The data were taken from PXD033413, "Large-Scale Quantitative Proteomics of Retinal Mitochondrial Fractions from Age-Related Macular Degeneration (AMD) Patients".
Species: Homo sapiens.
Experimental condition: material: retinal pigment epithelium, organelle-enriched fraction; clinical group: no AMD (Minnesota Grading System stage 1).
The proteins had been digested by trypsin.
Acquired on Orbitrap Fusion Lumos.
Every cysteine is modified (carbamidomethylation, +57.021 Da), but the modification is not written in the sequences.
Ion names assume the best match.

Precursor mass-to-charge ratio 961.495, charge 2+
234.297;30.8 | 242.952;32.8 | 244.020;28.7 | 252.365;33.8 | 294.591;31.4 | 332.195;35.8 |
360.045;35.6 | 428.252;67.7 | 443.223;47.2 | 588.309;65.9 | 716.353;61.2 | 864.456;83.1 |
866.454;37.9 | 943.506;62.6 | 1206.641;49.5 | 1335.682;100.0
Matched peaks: 332.20 [y3]; 588.31 [y5]; 864.46 [y7]; 1206.64 [y10]; 1335.68 [y11]; 716.35 [b6]; 443.22 [y4-NH3]
Peptide matches: {"LTEDKETLQYLQQNAK": 0.90}
Modifications: none
Matched intensity: 55%
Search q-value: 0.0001
Protein: Gamma-tubulin complex component 2 (TUBGCP2, Q9BSJ2)
Protein positions: 88-103
Taxon: Homo sapiens